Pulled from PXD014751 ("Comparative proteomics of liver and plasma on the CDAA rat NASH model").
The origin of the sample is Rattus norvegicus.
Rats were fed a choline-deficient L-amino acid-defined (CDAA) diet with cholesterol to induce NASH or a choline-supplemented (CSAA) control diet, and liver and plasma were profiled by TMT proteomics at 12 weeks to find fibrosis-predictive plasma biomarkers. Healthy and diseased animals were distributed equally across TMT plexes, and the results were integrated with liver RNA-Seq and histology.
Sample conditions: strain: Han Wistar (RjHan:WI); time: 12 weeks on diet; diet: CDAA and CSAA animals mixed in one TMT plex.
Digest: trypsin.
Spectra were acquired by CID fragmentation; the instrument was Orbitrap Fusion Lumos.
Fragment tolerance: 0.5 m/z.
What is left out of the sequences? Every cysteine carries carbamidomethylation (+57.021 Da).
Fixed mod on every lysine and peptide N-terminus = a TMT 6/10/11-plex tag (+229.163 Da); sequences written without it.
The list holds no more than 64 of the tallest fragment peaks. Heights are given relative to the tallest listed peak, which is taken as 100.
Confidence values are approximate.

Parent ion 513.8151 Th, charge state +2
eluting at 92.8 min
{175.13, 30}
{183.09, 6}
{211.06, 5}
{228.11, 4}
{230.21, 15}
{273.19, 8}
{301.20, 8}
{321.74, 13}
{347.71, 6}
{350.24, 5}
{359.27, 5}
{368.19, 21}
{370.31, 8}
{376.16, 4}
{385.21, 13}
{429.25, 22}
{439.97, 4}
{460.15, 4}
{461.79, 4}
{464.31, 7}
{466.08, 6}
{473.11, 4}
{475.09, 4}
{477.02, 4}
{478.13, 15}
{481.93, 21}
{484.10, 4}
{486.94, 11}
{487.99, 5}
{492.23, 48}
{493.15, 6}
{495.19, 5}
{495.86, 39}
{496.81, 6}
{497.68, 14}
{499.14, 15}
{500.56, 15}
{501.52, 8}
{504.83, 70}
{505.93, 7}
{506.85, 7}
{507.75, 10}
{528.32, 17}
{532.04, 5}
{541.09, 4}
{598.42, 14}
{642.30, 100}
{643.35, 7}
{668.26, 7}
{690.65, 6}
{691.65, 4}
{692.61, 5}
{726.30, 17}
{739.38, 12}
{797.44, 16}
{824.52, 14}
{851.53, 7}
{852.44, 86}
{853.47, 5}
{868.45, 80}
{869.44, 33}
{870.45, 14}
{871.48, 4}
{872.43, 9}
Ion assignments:
ion	m/z
y1	175.13
a1	273.19
b1	301.20
y3-NH3	368.19
y3	385.21
b2	429.25
y4	499.14
parent-H2O(2+)	504.83
b3	528.32
y5	598.42
b4	642.30
b4 13C	643.35
y6	726.30
b5	739.38
a6	824.52
b6	852.44
b6 13C	853.47
Peptide call: AQVNPLR, probability 99%
Modifications: only the fixed ones
Bonds covered: 6 of 6
Termini: one end was not made by the enzyme
Order not shown by the fragments: none